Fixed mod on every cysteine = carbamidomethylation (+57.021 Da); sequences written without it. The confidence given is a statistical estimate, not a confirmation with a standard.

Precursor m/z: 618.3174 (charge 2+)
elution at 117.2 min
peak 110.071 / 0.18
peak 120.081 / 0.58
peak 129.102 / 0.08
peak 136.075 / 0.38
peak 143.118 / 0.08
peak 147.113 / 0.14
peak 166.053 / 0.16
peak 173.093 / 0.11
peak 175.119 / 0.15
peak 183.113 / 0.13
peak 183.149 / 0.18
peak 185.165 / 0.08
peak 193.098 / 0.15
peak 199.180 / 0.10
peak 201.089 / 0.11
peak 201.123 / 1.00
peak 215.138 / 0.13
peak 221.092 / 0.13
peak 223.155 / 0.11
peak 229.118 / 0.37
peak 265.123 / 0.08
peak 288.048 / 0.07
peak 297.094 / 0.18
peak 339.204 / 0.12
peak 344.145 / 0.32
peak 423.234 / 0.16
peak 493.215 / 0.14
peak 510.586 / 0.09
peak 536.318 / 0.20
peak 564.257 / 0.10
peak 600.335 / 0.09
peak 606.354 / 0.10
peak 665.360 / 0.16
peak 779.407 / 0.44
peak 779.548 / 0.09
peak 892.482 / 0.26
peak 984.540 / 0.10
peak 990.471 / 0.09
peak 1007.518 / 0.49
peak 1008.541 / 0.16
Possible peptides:
1. DLDLNEIFTR - 99%
Calculated mass: 1234.6194 Da; Precursor error: +0.7 ppm; Bonds covered: 7 of 9; Precursor neutral mass: 1234.620 Da; Order not fixed by the main ion series: D1-L2, F8-T9
Ions assigned: 175.119 -> y1, 423.234 -> y3, 536.318 -> y4, 665.360 -> y5, 779.407 -> y6, 892.482 -> y7, 1007.518 -> y8, 229.118 -> b2, 344.145 -> b3, 201.123 -> a2, 120.081 -> F immonium

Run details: Proteins were proteolysed with trypsin. The fragmentation method was HCD.